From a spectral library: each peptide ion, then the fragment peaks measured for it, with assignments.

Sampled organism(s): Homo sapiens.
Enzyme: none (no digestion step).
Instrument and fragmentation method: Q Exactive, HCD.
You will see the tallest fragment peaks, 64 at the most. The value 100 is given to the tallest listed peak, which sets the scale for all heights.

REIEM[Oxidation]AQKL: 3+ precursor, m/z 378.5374
84.0451	25	imm(E-H2O)
84.0814	20	imm(K-NH3)
86.0971	100	imm(L/I)
97.0653	6	?
101.0713	4	imm(Q)
102.0554	26	imm(E)
104.0710	22	?
110.0716	17	?
118.0864	3	?
120.0810	6	?
122.0814	22	?
129.1024	31	?
130.0498	7	?
132.1021	30	y1
136.0753	3	?
139.0751	3	?
159.0765	4	?
165.0910	4	?
166.0528	10	?
173.0918	4	?
186.1240	4	?
187.0714	4	?
195.0768	3	?
197.1295	3	?
213.0870	9	?
217.0815	2	?
239.1498	3	?
240.1338	7	?
257.1378	6	?
260.1967	8	y2
271.6677	3	?
284.6395	3	?
286.1499	16	b2
305.1760	4	?
319.1751	9	?
342.1837	4	?
344.5124	6	?
350.5167	16	?
351.2002	9	?
356.5207	18	?
357.2056	15	precursor-CH4SO+++
370.2448	5	y3-H2O
371.2364	10	a3
399.2358	21	b3
410.2288	7	?
419.2359	7	?
419.7316	4	?
421.7292	4	?
431.2135	2	?
435.7263	8	?
450.2515	4	?
459.2932	5	y4
478.7672	6	?
479.2614	5	?
484.7589	4	?
486.2509	4	?
486.7514	5	?
493.7673	5	?
500.2830	6	a4
500.7455	7	?
528.2782	19	b4
606.3215	3	?
635.3358	4	?
637.3409	5	?
Chance of being right: 0.99

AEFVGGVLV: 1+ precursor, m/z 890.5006
70.0658	25	?
72.0815	44	imm(V)
73.0655	54	?
75.0448	25	?
84.0814	15	?
86.0971	86	imm(L/I)
102.0553	11	imm(E)
104.0712	15	?
113.0603	13	?
119.0494	10	?
120.0810	51	imm(F)
122.0815	15	?
129.1024	30	?
131.0704	31	?
132.1021	17	?
136.0759	17	?
147.1017	81	?
149.0808	18	?
173.0924	18	a2
201.0872	56	b2
203.1263	11	?
214.1187	32	int(VGG)
219.1508	15	?
231.1705	33	y2
277.1175	11	?
285.1559	12	?
285.1922	19	?
299.2084	13	?
313.1874	19	int(VGGV)
327.2031	43	int(GGVL)
348.1552	100	b3
361.1885	16	int(FVGG)
402.2029	24	?
405.1766	10	?
414.1985	16	?
419.2297	23	a4
426.2714	15	?
432.2653	16	?
447.2242	35	b4
460.2564	20	?
462.1970	12	?
468.2435	10	?
472.2194	19	?
476.2530	10	a5
501.2730	22	?
504.2451	15	b5
513.2653	11	?
514.3290	11	?
516.2430	15	?
531.2947	10	?
533.2709	20	a6
543.2625	13	?
558.2911	13	?
561.2660	76	b6
571.2887	15	?
589.3012	10	?
615.3149	30	?
629.3329	11	?
632.3408	52	a7
642.3235	23	b7-H2O
660.3347	68	b7
674.3526	16	?
773.4203	16	b8
813.5240	12	?
Chance of being right: 0.99

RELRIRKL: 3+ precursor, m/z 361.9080
84.0449	6	imm(E-H2O)
84.0813	12	imm(K-NH3)
86.0970	39	imm(L/I)
101.0717	2	?
102.0553	6	imm(E)
104.0710	14	?
110.0717	3	?
112.0874	2	imm(R-NH3)
115.0871	2	?
116.0713	3	?
118.0865	4	?
120.0810	5	?
122.0815	11	?
129.1024	11	?
132.1019	8	y1
136.0760	2	?
141.0660	5	?
159.0766	7	?
166.0865	2	?
187.0716	3	?
189.0872	2	?
223.1331	4	?
240.1341	2	?
241.1431	2	?
258.1566	3	a2
278.1709	3	b4++
279.1976	2	?
281.5155	14	?
286.1509	21	b2
298.5277	2	?
304.5317	2	?
318.2102	26	?
324.2137	100	?
334.2390	3	?
340.8966	2	?
342.2255	7	?
343.2465	5	y5++
344.2061	2	?
347.9009	2	?
350.5571	5	?
356.2331	42	precursor-NH3+++
390.6840	3	?
391.2712	2	y6-NH3++
391.7521	4	?
399.7870	31	y6++
404.2516	2	b6-NH3++
412.7630	3	b6++
413.7315	2	?
421.7698	4	?
433.2278	2	?
440.2202	6	?
455.8014	2	?
456.2971	4	?
463.7598	3	?
464.3094	3	y7++
468.3002	4	b7-NH3++
477.3047	9	?
477.7568	4	?
485.8202	4	?
487.2780	2	?
512.8362	10	?
529.3828	3	y4
533.8480	2	?
794.3776	5	?
Chance of being right: 0.99

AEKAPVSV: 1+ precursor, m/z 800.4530
65.0123	10	?
70.0660	8	imm(P)
72.0817	8	imm(V)
73.0654	2	?
84.0813	14	imm(K-NH3)
86.0971	11	?
97.0707	4	?
104.0709	6	?
110.0717	7	?
122.0812	8	?
129.1025	48	?
136.0755	3	?
147.1017	11	?
155.1180	4	?
169.0973	3	int(AP)
169.1337	8	int(PV-CO)
171.3944	2	?
173.0919	2	a2
182.1284	3	?
187.0711	3	?
197.1286	34	int(PV)
201.0877	7	b2
205.1189	6	y2
226.1564	2	?
240.1343	2	?
262.8230	2	?
268.1652	8	int(APV)
284.1604	8	int(PVS)
302.1732	2	?
311.1697	4	?
329.1822	21	b3
355.1974	3	int(APVS)
357.1765	3	?
372.2243	3	a4
382.2085	38	b4-H2O
383.2288	6	y4-H2O
396.2608	3	int(KAPV)
400.2191	98	b4
401.2396	100	y4
428.2523	3	?
454.2707	2	y5-H2O
472.2780	35	y5
480.2664	3	?
480.7906	4	?
483.2930	3	?
497.2717	8	b5
501.2713	3	?
522.7654	2	?
534.7819	2	?
551.3205	7	?
551.8218	6	?
553.2967	7	?
555.2794	2	?
596.3417	25	b6
600.3761	16	y6
604.8542	2	?
665.3661	2	b7-H2O
671.3670	2	?
673.3165	2	?
683.3718	9	b7
701.3163	21	?
753.3154	2	?
772.3967	11	?
782.4048	21	?
Chance of being right: 0.99

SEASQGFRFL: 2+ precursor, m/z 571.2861
84.0449	5	imm(E-H2O)
84.0813	6	?
86.0970	31	imm(L/I)
87.0446	10	?
89.0602	5	?
101.0714	9	imm(Q)
102.0553	7	imm(E)
104.0711	4	?
110.0716	3	?
113.0600	9	?
120.0810	23	imm(F)
122.0813	4	?
123.1169	4	?
126.0551	5	?
129.1022	8	?
131.0706	19	?
132.1021	10	y1
133.0860	4	?
136.0759	6	?
147.1016	20	?
149.0809	12	?
154.0499	10	?
159.0766	10	int(AS)
166.0862	9	?
169.0858	3	?
171.0766	11	?
185.1167	4	?
187.0965	5	?
189.0871	57	a2
199.0711	3	b2-H2O
201.0876	4	int(EA)
203.1273	6	?
216.0982	5	int(SQ)
216.1232	12	?
217.0820	100	b2
221.1386	4	?
243.1339	3	?
260.1126	17	?
270.1083	5	b3-H2O
279.1704	6	y2
288.1188	27	b3
357.1405	6	b4-H2O
357.2497	4	?
375.1535	6	b4
375.2012	5	?
384.2159	3	y6++
419.2154	3	y7-NH3++
435.2717	12	y3
454.2461	3	y8-H2O++
578.2987	4	?
582.3406	11	y4
639.3612	69	y5
647.3225	3	?
750.3930	8	y6-NH3
767.4193	31	y6
836.4447	3	y7-H2O
837.4304	4	y7-NH3
843.4464	5	?
854.4516	50	y7
863.3997	6	b8
906.3764	3	?
907.4996	4	?
908.4712	5	y8-NH3
925.4895	60	y8
Chance of being right: 0.99

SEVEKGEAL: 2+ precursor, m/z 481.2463
70.0659	35	?
72.0816	56	imm(V)
74.0608	13	?
84.0450	8	imm(E-H2O)
84.0814	23	imm(K-NH3)
86.0971	100	imm(L/I)
102.0554	15	imm(E)
104.0710	13	?
110.0716	15	?
118.0864	19	?
120.0810	22	?
122.0814	9	?
129.1024	53	?
132.1020	46	y1
141.0659	8	?
154.0499	10	?
159.0765	20	?
166.0533	21	?
169.1335	6	?
171.0765	12	?
173.0921	12	?
187.0715	23	?
189.0871	66	a2
197.1282	7	?
201.0870	11	?
201.1234	9	?
203.1389	11	y2
217.0819	72	b2
219.1338	10	?
229.1180	7	?
240.1345	8	?
243.1340	10	?
257.1969	9	?
260.1973	9	?
283.1750	6	?
323.2268	6	?
334.1400	13	?
366.1775	12	?
368.2299	13	?
388.2918	7	?
388.7731	25	?
401.7263	9	?
415.7225	8	?
416.2601	26	?
423.7290	6	?
424.7274	10	?
425.2668	13	?
458.2659	6	?
472.2657	15	?
516.3860	10	?
517.2952	11	y5
543.2787	10	?
598.3941	10	?
614.3260	8	?
628.3201	7	?
629.4695	10	?
646.3431	20	y6
647.3151	6	?
733.3984	6	?
745.4091	47	y7
776.5386	11	?
830.3984	9	?
849.5218	7	?
858.4704	7	?
Chance of being right: 0.98